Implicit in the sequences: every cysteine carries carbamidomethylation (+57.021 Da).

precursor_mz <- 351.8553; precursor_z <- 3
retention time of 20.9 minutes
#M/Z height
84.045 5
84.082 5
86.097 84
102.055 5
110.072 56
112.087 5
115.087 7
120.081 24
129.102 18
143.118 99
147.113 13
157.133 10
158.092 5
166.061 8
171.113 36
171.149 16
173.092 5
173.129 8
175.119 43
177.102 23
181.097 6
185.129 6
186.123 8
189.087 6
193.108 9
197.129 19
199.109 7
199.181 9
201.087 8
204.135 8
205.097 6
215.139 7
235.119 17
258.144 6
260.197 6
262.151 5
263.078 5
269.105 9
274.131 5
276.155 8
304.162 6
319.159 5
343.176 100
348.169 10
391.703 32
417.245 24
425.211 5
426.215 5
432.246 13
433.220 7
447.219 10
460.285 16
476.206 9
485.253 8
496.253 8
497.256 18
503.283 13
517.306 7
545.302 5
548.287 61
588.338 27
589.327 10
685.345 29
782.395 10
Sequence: AVTPHMIER
Reliability: confident
Alternative assignments: -
PTMs: none | Chemical formula: C45H76N14O13S | Theoretical neutral mass: 1052.5437 Da | Error: +0.4 ppm | Taxon: Frankia alni
Peak annotations: 84.05 [imm. E-18], 86.10 [imm. L/I], 102.06 [imm. E], 110.07 [imm. H], 112.09 [imm. R-17], 143.12 [a2], 158.09 [y1-17], 171.11 [b2], 175.12 [y1], 181.10 [internal-TP-18], 199.11 [internal-TP], 235.12 [internal-PH], 269.11 [internal-HM], 304.16 [y2], 319.16 [b6^2+], 343.18 [y5^2+], 391.70 [y6^2+], 417.25 [y3], 433.22 [y7-18^2+], 548.29 [y4], 685.35 [y5], 782.40 [y6]

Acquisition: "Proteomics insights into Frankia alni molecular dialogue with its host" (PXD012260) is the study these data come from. Taxonomy: Frankia alni ACN14a. The sample: strain: ACN14a. Digest: trypsin. The spectra were recorded on Q Exactive.